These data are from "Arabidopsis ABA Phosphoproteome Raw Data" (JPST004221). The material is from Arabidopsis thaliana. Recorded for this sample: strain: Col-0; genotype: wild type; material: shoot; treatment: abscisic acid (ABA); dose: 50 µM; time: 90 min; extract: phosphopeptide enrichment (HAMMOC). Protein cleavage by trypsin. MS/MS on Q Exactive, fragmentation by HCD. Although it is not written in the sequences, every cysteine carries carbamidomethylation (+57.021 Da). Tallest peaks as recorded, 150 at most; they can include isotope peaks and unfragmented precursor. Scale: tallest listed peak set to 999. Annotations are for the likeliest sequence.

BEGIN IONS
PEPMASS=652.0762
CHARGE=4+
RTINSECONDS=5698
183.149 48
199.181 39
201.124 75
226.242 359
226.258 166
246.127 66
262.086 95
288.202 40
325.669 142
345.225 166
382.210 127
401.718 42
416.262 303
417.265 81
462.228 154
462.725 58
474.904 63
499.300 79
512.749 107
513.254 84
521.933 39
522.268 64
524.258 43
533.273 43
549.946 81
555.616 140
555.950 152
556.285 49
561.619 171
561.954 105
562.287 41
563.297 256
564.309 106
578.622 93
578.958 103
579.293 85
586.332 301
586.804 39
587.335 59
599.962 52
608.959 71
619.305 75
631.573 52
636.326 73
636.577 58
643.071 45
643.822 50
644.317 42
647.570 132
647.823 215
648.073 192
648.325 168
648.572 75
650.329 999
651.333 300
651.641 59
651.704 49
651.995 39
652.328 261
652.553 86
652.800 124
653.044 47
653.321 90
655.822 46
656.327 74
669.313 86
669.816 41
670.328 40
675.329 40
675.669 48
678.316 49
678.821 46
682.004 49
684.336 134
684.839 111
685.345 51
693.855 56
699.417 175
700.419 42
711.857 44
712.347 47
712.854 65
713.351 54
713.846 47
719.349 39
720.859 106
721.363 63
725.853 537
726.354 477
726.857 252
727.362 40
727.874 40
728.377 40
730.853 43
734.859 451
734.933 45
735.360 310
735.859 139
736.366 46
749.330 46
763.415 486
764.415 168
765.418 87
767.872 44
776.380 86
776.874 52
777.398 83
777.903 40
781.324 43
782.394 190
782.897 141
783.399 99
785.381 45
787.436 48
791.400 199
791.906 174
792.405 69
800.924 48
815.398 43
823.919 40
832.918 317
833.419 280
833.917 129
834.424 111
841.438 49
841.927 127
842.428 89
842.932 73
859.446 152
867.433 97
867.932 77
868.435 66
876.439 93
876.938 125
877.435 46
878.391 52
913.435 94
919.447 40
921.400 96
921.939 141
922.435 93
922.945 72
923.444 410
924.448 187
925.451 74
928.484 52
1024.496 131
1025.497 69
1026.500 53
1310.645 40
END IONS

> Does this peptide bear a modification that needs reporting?
Yes, the peptide has oxidation on M3 and oxidation on M20.

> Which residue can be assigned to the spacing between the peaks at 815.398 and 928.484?
Spacing 113.086 -> leucine or isoleucine (L/I), residue mass 113.084.

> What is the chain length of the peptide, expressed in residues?
The peptide has 24 residues.

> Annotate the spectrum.
650.33 → y6
725.85 → b14-H2O²⁺
763.42 → y7
726.35 → b14-H2O²⁺ 13C
734.86 → b14²⁺
923.44 → y8
832.92 → b16-H2O²⁺
735.36 → b14²⁺ 13C
416.26 → y4
586.33 → y6-CH4SO
651.33 → y6 13C
833.42 → b16-H2O²⁺ 13C
563.30 → y5
726.86 → b14-H2O²⁺ 13C2
647.82 → precursor-NH3⁴⁺
791.40 → b15²⁺
648.07 → precursor-NH3⁴⁺ 13C
782.39 → b15-H2O²⁺
924.45 → y8 13C
699.42 → y7-CH4SO
791.91 → b15²⁺ 13C
648.33 → precursor-NH3⁴⁺ 13C2
764.42 → y7 13C
345.23 → y3
462.23 → y8²⁺
859.45 → y8-CH4SO
325.67 → y6²⁺
782.90 → b15-H2O²⁺ 13C
921.94 → b17²⁺
735.86 → b14²⁺ 13C2
684.34 → b13²⁺
647.57 → precursor-H2O⁴⁺
1024.50 → y9
833.92 → b16-H2O²⁺ 13C2
841.93 → b16²⁺
382.21 → y7²⁺
834.42 → b16-H2O²⁺ 13C3
684.84 → b13²⁺ 13C
512.75 → y9²⁺
783.40 → b15-H2O²⁺ 13C2
262.09 → internal TC
913.44 → b17-NH3²⁺
922.44 → b17²⁺ 13C
842.43 → b16²⁺ 13C
765.42 → y7 13C2
513.25 → y9²⁺ 13C
417.27 → y4 13C
499.30 → y5-CH4SO
648.57 → precursor-NH3⁴⁺ 13C3
201.12 → internal LS
656.33 → b12²⁺ 13C
925.45 → y8 13C2
842.93 → b16²⁺ 13C2
922.95 → b17²⁺ 13C2
792.41 → b15²⁺ 13C2
1025.50 → y9 13C
587.34 → y6-CH4SO 13C
462.73 → y8²⁺ 13C
1026.50 → y9 13C2
928.48 → b8
685.35 → b13²⁺ 13C2
183.15 → a2
655.82 → b12²⁺
736.37 → b14²⁺ 13C3
533.27 → b9²⁺
815.40 → b7
700.42 → y7-CH4SO 13C
675.33 → b13-H2O²⁺
727.36 → b14-H2O²⁺ 13C3
288.20 → y2
1310.65 → b12

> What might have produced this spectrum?
LPM[+15.9949]ENTLIHSSAGTLTCLSM[+15.9949]AGIR
Estimated confidence: 0.99

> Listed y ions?
y2, y3, y4, y5, y6, y7, y8 and y9.

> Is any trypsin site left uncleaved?
None.

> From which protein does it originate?
Aspartyl protease AED3 (AED3, O04496), residues 389 to 412.

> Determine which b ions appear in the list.
b7, b8, b9, b12, b13, b14, b15, b16 and b17.